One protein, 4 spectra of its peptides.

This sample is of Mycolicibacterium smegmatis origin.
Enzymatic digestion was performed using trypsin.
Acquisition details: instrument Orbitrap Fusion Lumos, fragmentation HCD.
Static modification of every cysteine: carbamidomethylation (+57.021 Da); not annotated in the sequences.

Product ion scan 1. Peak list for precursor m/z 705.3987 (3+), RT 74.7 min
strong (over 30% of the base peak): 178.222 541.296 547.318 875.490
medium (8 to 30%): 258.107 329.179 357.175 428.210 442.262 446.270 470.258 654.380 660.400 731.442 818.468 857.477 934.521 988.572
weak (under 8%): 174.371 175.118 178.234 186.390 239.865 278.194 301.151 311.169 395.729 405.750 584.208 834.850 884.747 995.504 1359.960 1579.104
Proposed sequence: ADAVIAIAGSSGLIGSALTSALR 0.99
Ions assigned: y1 175.12; y4 446.27; y5 547.32; y6 660.40; y7 731.44; y8 818.47; y9 875.49; y10 988.57; b3 258.11; b4 357.18; b5 470.26; b6 541.30; b7 654.38; y9-H2O 857.48; b12-H2O 995.50; a4 329.18; a5 442.26

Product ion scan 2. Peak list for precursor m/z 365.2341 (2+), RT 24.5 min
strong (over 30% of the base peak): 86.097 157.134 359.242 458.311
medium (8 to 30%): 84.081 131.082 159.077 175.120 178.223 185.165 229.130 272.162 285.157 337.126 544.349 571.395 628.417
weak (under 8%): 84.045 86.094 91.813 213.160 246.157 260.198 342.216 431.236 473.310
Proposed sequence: TGLVLAR 0.99
Ions assigned: y1 175.12; y2 246.16; y3 359.24; y4 458.31; y5 571.40; y6 628.42; b2 159.08; b3 272.16; y2-NH3 229.13; y3-NH3 342.22; a2 131.08; internal-LV-CO 185.17; internal-LV 213.16; imm(L/I) 86.10

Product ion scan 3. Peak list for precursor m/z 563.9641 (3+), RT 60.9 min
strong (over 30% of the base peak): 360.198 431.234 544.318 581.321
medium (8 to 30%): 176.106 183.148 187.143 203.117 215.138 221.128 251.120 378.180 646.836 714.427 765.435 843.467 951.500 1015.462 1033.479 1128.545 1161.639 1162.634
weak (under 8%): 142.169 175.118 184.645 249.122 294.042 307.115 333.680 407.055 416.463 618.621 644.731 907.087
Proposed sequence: TLLGEFADEGLLAGQR 0.99
Ions assigned: y1 175.12; y3 360.20; y4 431.23; y5 544.32; y7 714.43; y8 843.47; b2 215.14; b10 1033.48; b10-H2O 1015.46; b11-H2O 1128.55; a2 187.14

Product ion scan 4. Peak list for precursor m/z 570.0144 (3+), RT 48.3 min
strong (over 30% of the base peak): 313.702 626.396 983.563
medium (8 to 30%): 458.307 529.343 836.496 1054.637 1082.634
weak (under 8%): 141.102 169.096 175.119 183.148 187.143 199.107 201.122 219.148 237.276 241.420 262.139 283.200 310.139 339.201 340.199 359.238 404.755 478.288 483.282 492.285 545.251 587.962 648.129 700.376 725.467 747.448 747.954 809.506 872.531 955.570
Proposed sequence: TLGRPTPLFVPAVALR 0.99
Ions assigned: y1 175.12; y3 359.24; y4 458.31; y5 529.34; y6 626.40; y6²⁺ 313.70; y7 725.47; y8 872.53; y14²⁺ 747.45; b8 836.50; b9 983.56; b9²⁺ 492.29; b10 1082.63; b9-H2O²⁺ 483.28; a2 187.14; a9 955.57; a10 1054.64; internal-PA-CO 141.10; internal-PA 169.10; internal-PT 199.11; internal-PAVA 339.20; y14²⁺ 13C 747.95

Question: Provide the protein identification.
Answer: NAD dependent epimerase/dehydratase (MSMEI_4183, I7FGV5).

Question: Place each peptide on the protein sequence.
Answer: ADAVIAIAGSSGLIGSALTSALR (2-24), TGLVLAR (162-168), TLGRPTPLFVPAVALR (240-255), TLLGEFADEGLLAGQR (256-271).

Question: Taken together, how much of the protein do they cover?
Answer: In residues: 62 of 302, or 21%.